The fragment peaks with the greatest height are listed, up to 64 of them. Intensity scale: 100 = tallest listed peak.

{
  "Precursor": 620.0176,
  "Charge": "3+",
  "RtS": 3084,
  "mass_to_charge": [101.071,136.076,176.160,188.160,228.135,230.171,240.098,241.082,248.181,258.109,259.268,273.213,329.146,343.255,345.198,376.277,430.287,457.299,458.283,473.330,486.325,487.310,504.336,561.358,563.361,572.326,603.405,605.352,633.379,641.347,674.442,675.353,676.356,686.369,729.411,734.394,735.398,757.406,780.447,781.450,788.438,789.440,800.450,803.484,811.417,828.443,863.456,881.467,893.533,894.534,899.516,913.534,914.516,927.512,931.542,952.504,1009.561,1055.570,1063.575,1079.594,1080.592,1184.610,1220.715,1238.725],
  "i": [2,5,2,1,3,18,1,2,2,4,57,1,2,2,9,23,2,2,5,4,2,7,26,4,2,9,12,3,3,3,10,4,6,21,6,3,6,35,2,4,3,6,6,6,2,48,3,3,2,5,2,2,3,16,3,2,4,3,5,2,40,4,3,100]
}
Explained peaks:
376.28  y1
504.34  y2
603.41  y3
674.44  y4
803.48  y5
931.54  y6
343.26  b1
457.30  b2
572.33  b3
686.37  b4
757.41  b5
828.44  b6
927.51  b7
1055.57  b8
1184.61  b9
486.33  y2-H2O
487.31  y2-NH3
913.53  y6-H2O
914.52  y6-NH3
811.42  b6-NH3
729.41  a5
800.45  a6
899.52  a7
329.15  internal-QEA
101.07  immonium Q
230.17  intact tag
Sequence: [TMT6plex]-LNDNAAVQEAVQK[TMT6plex]
Match probability: 0.99
Modified residues: a TMT 6/10/11-plex tag on the N-terminus and a TMT 6/10/11-plex tag on K13; Elemental formula: C74[13C]8H138N20[15N]2O26; Calculated monoisotopic mass: 1857.0362 Da; Precursor mass error: -2.8 ppm; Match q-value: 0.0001; Protein: Foldase protein PrsA (prsA, P24327); Protein positions: 245-257; Species: Bacillus subtilis; Observed mass: 1857.031 Da; Order not shown by the fragments: none

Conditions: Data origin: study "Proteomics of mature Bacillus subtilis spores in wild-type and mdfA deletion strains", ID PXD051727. Sample source (organism): Bacillus subtilis PY79. The sample: strain: PY79; material: mature spores; extract: high pH reversed-phase peptide fraction; fraction: 3. Protease for the digest: trypsin. Note that the instrument was Orbitrap Fusion.